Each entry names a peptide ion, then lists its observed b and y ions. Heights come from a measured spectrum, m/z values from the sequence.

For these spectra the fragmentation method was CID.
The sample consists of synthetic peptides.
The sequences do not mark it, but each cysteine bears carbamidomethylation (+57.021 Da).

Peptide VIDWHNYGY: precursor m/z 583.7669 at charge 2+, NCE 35
182.081; 9% y1 / 213.160; 18% b2 / 239.103; 14% y2 / 326.166; 1% b5^2
328.187; 6% b3 / 402.166; 4% y3 / 464.719; 2% b7^2 / 477.691; 4% y7^2
493.230; 8% b8^2 / 514.266; 1% b4 / 516.209; 3% y4 / 534.233; 6% y8^2
651.325; 4% b5 / 653.268; 6% y5 / 765.368; 5% b6 / 839.347; 12% y6
928.431; 27% b7 / 954.374; 100% y7 / 985.453; 27% b8 / 1067.458; 4% y8

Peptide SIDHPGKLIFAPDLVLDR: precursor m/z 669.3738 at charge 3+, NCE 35
201.123; 2% b2 / 202.119; 1% y3^2 / 227.108; 1% b4^2 / 251.653; 1% y4^2
275.635; 1% b5^2 / 290.146; 1% y2 / 304.145; 1% b6^2 / 308.195; 1% y5^2
316.150; 2% b3 / 368.193; 1% b7^2 / 403.230; 7% y3 / 414.235; 27% y7^2
449.753; 8% y8^2 / 453.209; 10% b4 / 481.277; 15% b9^2 / 502.298; 13% y4
523.287; 2% y9^2 / 550.262; 1% b5 / 554.811; 15% b10^2 / 590.330; 41% b11^2
607.283; 2% b6 / 615.382; 17% y5 / 636.372; 2% y11^2 / 638.856; 7% b12^2
696.370; 7% b13^2 / 700.419; 2% y12^2 / 728.930; 3% y13^2 / 730.409; 9% y6
735.378; 5% b7 / 752.912; 5% b14^2 / 777.456; 30% y14^2 / 802.446; 5% b15^2
827.462; 100% y7 / 845.986; 3% y15^2 / 848.462; 5% b8 / 858.988; 4% b16^2
898.499; 23% y8 / 903.499; 11% y16^2 / 916.501; 11% b17^2 / 961.547; 12% b9
1045.568; 29% y9 / 1108.615; 5% b10 / 1158.652; 1% y10 / 1179.652; 14% b11
1271.736; 1% y11 / 1391.732; 1% b13 / 1456.852; 1% y13 / 1553.905; 1% y14

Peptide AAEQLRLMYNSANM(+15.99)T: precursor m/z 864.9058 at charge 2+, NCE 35
267.101; 2% y2 / 272.124; 1% b3 / 381.144; 9% y3 / 391.730; 1% b7^2
400.183; 1% b4 / 452.181; 5% y4 / 457.250; 1% b8^2 / 513.267; 2% b5
539.213; 10% y5 / 595.803; 1% b10^2 / 608.776; 2% y10^2 / 639.319; 2% b11^2
653.256; 17% y6 / 665.318; 1% y11^2 / 669.368; 13% b6 / 674.838; 2% b12^2
729.347; 5% y12^2 / 731.859; 7% b13^2 / 782.452; 24% b7 / 793.869; 2% y13^2
805.377; 100% b14^2 / 816.319; 33% y7 / 829.387; 10% y14^2

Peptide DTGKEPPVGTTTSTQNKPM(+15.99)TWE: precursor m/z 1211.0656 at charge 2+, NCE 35
402.198; 4% b4 / 435.187; 1% y3 / 531.241; 30% b5 / 542.269; 1% b11^2
582.223; 1% y4 / 628.294; 3% b6 / 636.309; 1% b13^2 / 679.276; 33% y5
720.327; 1% y12^2 / 725.346; 1% b7 / 750.862; 1% b15^2 / 770.851; 1% y13^2
799.362; 1% y14^2 / 807.371; 10% y6 / 824.415; 21% b8 / 848.896; 1% y15^2
881.436; 7% b9 / 897.422; 3% y16^2 / 920.458; 1% b18^2 / 921.413; 11% y7
945.949; 68% y17^2 / 982.484; 8% b10 / 993.975; 4% b19^2 / 1010.470; 2% y18^2
1044.499; 3% b20^2 / 1049.472; 4% y8 / 1074.518; 4% y19^2 / 1083.532; 6% b11
1103.028; 11% y20^2 / 1137.539; 27% b21^2 / 1150.520; 9% y9 / 1153.552; 100% y21^2
1184.579; 10% b12 / 1237.552; 7% y10 / 1271.611; 5% b13 / 1338.599; 8% y11
1372.659; 4% b14 / 1439.647; 9% y12 / 1500.718; 8% b15 / 1540.695; 5% y13
1597.716; 24% y14 / 1614.761; 10% b16 / 1696.785; 2% y15 / 1742.856; 53% b17
1793.837; 7% y16 / 1839.908; 1% b18 / 1890.890; 63% y17 / 1986.944; 1% b19

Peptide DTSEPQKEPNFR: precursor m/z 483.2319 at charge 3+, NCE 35
175.119; 1% y1 / 217.082; 19% b2 / 267.145; 22% y4^2 / 304.114; 1% b3
322.187; 2% y2 / 331.666; 1% y5^2 / 393.685; 2% b7^2 / 395.714; 5% y6^2
433.157; 11% b4 / 436.230; 4% y3 / 458.206; 38% b8^2 / 459.743; 3% y7^2
506.733; 1% b9^2 / 508.270; 96% y8^2 / 530.209; 1% b5 / 533.283; 47% y4
563.754; 5% b10^2 / 572.791; 16% y9^2 / 616.307; 100% y10^2 / 658.268; 3% b6
662.326; 5% y5 / 666.831; 1% y11^2 / 786.363; 2% b7 / 790.421; 1% y6
915.405; 5% b8 / 918.479; 1% y7

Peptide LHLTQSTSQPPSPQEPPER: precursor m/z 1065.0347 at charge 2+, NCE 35
304.162; 1% y2 / 364.234; 2% b3 / 401.214; 1% y3 / 465.282; 1% b4
498.267; 17% y4 / 518.757; 1% y9^2 / 547.285; 1% b10^2 / 567.283; 1% y10^2
593.341; 3% b5 / 627.310; 1% y5 / 631.312; 1% y11^2 / 639.328; 1% b12^2
674.828; 1% y12^2 / 680.373; 2% b6 / 687.854; 1% b13^2 / 725.352; 1% y13^2
755.368; 1% y6 / 768.868; 1% y14^2 / 781.420; 3% b7 / 816.405; 1% b15^2
852.421; 17% y7 / 868.452; 4% b8 / 883.421; 1% y16^2 / 913.458; 1% b17^2
939.453; 3% y8 / 939.963; 3% y17^2 / 977.979; 1% b18^2 / 996.511; 60% b9
1008.493; 2% y18^2 / 1036.506; 5% y9 / 1093.564; 3% b10 / 1133.559; 100% y10
1190.616; 1% b11 / 1261.617; 5% y11 / 1277.648; 9% b12 / 1348.649; 5% y12
1374.701; 1% b13 / 1449.697; 3% y13 / 1502.760; 2% b14 / 1536.729; 5% y14
1631.802; 14% b15 / 1664.787; 1% y15 / 1728.855; 1% b16 / 1765.835; 4% y16
1825.908; 1% b17 / 1878.919; 2% y17 / 1954.950; 1% b18